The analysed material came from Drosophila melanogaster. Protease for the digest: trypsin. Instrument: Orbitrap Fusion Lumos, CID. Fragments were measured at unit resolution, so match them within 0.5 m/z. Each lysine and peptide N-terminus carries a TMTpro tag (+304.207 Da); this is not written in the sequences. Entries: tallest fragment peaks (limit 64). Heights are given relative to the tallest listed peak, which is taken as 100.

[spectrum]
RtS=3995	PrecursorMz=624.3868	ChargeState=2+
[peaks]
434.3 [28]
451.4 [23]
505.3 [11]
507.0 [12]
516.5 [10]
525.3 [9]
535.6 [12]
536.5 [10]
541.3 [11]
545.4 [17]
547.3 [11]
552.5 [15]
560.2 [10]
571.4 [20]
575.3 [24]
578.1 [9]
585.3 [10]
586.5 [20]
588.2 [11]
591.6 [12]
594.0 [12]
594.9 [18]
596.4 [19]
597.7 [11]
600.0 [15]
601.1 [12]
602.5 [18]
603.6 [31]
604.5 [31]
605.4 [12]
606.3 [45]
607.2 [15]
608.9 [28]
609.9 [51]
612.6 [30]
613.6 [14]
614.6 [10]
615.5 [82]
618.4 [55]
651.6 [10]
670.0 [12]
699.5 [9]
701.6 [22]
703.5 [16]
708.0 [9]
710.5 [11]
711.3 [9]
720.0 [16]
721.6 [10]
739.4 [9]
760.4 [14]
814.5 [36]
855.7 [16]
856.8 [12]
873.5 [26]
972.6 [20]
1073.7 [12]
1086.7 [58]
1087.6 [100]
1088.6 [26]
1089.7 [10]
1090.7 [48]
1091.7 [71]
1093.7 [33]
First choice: ELGVGLVTR
Estimated confidence: high, 99%
PTMs: only the fixed ones; Formula: C49[13C]7H99N13[15N]2O16; Calculated mass: 1246.7570 Da; Mass error: +1.7 ppm; Bond coverage: 8 of 8; Precursor neutral mass: 1246.759 Da
Peak labels: 615.5 -> parent-H2O++ | 814.5 -> y8+ | 604.5 -> b3+ | 434.3 -> b1+ | 873.5 -> b6+ | 701.6 -> y7+ | 972.6 -> b7+ | 545.4 -> y5+ | 703.5 -> b4+ | 760.4 -> b5+ | 605.4 -> b3+ M+1 | 1073.7 -> b8+ | 547.3 -> b2+